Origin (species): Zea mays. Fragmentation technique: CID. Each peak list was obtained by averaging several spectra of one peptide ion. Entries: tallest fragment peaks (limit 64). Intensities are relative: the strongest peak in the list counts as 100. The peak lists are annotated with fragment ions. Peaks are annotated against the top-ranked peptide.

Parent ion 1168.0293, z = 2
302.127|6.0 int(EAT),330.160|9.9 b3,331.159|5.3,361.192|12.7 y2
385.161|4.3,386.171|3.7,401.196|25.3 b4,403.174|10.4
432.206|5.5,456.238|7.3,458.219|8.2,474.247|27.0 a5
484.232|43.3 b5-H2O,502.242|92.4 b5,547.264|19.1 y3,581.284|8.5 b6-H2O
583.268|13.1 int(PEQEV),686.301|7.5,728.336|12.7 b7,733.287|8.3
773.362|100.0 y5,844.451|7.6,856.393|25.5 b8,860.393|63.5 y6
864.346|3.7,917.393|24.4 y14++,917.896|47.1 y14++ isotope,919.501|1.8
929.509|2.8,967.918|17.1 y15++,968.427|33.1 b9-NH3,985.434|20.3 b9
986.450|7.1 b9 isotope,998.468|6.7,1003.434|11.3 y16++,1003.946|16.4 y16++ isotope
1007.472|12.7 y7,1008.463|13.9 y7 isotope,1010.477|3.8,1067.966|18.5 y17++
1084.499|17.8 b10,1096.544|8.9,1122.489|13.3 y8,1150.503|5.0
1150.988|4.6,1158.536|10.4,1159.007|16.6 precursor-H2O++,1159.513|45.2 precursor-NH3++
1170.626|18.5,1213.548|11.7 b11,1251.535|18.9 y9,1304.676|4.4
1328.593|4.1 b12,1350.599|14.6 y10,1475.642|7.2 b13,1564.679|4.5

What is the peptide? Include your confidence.
1. TVEATPEQEVEDFSPEWWR | 99%